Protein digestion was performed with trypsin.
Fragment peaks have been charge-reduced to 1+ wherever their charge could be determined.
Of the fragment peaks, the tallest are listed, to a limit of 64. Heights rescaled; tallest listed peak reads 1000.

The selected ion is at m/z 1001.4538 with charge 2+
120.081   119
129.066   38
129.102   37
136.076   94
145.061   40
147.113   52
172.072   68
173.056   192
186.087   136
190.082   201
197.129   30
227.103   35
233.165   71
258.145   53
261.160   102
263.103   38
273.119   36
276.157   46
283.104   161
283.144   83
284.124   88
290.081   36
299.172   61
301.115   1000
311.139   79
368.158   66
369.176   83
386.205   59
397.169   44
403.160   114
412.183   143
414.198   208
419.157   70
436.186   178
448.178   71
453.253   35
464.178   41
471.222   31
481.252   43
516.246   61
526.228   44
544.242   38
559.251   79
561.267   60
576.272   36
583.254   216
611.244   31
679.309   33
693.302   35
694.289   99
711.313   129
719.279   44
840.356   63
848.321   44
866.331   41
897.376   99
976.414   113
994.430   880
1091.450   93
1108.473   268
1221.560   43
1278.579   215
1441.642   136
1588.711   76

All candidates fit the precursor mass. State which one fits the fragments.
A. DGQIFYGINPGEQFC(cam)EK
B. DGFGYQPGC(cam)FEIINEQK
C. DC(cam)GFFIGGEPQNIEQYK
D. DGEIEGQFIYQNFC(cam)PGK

A: DGQIFYGINPGEQFC(cam)EK. The b and y ions that match come to 17 for A, 2 for B, 1 for C and 2 for D.

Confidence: very strong, 99%
Peak identities:
  120.08 immonium F
  129.10 y1-H2O+
  136.08 immonium Y
  145.06 a2+
  147.11 y1+
  173.06 b2+
  186.09 internal GQ
  233.17 internal IF-CO
  258.15 y2-H2O+
  261.16 internal IF
  273.12 a3+
  276.16 y2+
  283.10 b3-H2O+
  283.14 internal FY-CO
  284.12 internal PGE
  290.08 internal C(cam)E
  299.17 internal GQI
  301.12 b3+
  311.14 internal FY
  368.16 internal FYG
  386.21 a4+
  397.17 b4-NH3+
  412.18 internal PGEQ
  414.20 b4+
  419.16 y3-NH3+
  436.19 y3+
  544.24 b5-NH3+
  559.25 internal PGEQF
  561.27 b5+
  583.25 y4+
  693.30 y5-H2O+
  694.29 y5-NH3+
  711.31 y5+
  719.28 internal PGEQFC(cam)
  840.36 y6+
  897.38 y7+
  976.41 y8-H2O+
  994.43 y8+
  1091.45 y9-NH3+
  1108.47 y9+
  1221.56 y10+
  1278.58 y11+
  1441.64 y12+
  1588.71 y13+